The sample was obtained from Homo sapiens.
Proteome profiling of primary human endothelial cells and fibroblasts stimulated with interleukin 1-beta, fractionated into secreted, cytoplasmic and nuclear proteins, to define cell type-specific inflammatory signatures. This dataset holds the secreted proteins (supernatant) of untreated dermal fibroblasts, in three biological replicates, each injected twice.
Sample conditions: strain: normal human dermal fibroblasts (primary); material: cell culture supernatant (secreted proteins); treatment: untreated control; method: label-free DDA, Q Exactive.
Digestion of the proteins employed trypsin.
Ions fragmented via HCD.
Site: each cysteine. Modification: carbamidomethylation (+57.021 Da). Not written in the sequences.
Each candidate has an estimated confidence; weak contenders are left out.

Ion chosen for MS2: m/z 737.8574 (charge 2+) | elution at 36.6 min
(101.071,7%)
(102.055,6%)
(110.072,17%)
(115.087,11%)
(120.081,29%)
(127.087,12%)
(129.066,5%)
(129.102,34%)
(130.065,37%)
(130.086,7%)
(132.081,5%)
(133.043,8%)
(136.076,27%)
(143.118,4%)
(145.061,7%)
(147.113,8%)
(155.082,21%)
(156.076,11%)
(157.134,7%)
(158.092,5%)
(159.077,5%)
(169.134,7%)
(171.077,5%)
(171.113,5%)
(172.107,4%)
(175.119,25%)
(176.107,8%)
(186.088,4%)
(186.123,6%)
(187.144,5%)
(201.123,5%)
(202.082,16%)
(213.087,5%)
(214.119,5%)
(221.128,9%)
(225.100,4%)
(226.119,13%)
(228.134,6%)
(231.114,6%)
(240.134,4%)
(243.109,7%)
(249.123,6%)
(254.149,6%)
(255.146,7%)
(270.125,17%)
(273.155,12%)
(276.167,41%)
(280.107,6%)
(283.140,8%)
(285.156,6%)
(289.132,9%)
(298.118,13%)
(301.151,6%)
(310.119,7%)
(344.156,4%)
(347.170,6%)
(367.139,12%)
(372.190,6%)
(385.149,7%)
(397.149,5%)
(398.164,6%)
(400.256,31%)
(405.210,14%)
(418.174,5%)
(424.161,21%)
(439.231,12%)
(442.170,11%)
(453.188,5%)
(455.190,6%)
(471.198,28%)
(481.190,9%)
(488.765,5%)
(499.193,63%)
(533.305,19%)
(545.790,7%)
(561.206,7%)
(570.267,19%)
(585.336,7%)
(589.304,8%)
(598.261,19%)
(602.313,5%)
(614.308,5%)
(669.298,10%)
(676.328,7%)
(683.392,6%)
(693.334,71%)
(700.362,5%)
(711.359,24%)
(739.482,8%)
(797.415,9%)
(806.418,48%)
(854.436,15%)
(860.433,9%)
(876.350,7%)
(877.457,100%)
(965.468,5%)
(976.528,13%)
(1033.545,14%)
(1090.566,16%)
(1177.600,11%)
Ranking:
1. [Gln->pyro-Glu]-QWSGGVAICKETR (high)
Modified residues: cyclisation to pyroglutamate on the N-terminus
Mass error: -2.2 ppm
Intensity explained: 57%
Taxon: Homo sapiens
Measured neutral mass: 1473.700 Da
Marked peaks: 175.119 is y1; 276.167 is y2; 405.210 is y3; 533.305 is y4; 693.334 is y5; 806.418 is y6; 877.457 is y7; 439.231 is y7^2; 976.528 is y8; 488.765 is y8^2; 1033.545 is y9; 1090.566 is y10; 545.790 is y10^2; 1177.600 is y11; 589.304 is y11^2; 298.118 is b2; 385.149 is b3; 442.170 is b4; 499.193 is b5; 598.261 is b6; 669.298 is b7; 158.092 is y1-NH3; 860.433 is y7-NH3; 280.107 is b2-H2O; 367.139 is b3-H2O; 424.161 is b4-H2O; 270.125 is a2; 471.198 is a5; 570.267 is a6; 143.118 is int VA-CO; 145.061 is int SG; 171.113 is int VA; 202.082 is int SGG; 214.119 is int GGV; 228.134 is int GVA; 285.156 is int GGVA; 289.132 is int CK; 301.151 is int SGGV; 418.174 is int CKE; 101.071 is immonium Q; 102.055 is immonium E; 133.043 is immonium C(cam)